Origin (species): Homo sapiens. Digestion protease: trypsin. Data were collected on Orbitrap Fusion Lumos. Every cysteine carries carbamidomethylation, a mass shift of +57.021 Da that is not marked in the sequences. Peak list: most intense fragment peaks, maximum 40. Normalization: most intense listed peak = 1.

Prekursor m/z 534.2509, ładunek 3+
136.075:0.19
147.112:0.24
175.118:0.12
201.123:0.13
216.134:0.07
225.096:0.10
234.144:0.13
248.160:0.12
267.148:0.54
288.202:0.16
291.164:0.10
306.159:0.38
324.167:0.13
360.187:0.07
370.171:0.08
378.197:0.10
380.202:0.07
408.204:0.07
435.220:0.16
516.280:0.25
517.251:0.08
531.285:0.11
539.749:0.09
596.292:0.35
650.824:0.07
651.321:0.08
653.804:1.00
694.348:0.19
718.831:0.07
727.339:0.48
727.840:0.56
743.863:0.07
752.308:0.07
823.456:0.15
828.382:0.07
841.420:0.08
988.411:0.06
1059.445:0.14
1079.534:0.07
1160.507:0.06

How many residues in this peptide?
It has 13 residues.

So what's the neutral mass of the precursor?
1599.731 Da; that is (m/z − 1.00728) times 3.

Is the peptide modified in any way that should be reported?
No, none.

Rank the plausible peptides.
#1 FFDLERENACATK (confidence 99%)

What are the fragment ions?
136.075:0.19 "?"
147.112:0.24 "y1"
175.118:0.12 "?"
201.123:0.13 "?"
216.134:0.07 "?"
225.096:0.10 "?"
234.144:0.13 "?"
248.160:0.12 "y2"
267.148:0.54 "a2"
288.202:0.16 "?"
291.164:0.10 "?"
306.159:0.38 "?"
324.167:0.13 "?"
360.187:0.07 "?"
370.171:0.08 "?"
378.197:0.10 "?"
380.202:0.07 "?"
408.204:0.07 "?"
435.220:0.16 "?"
516.280:0.25 "?"
517.251:0.08 "?"
531.285:0.11 "?"
539.749:0.09 "y9++"
596.292:0.35 "y10++"
650.824:0.07 "?"
651.321:0.08 "?"
653.804:1.00 "y11++"
694.348:0.19 "?"
718.831:0.07 "?"
727.339:0.48 "y12++"
727.840:0.56 "y12++ M+1"
743.863:0.07 "?"
752.308:0.07 "?"
823.456:0.15 "?"
828.382:0.07 "?"
841.420:0.08 "?"
988.411:0.06 "?"
1059.445:0.14 "?"
1079.534:0.07 "?"
1160.507:0.06 "?"

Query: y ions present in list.
y1, y2, y9, y10, y11 and y12.

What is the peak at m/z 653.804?
Peak at m/z 653.804, assigned y11++: the last 11 residues (DLERENACATK), charge 2+.

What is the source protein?
Inactive phospholipase D5 (PLD5, Q8N7P1), residues 415 to 427.

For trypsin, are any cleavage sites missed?
missed=1; after R6.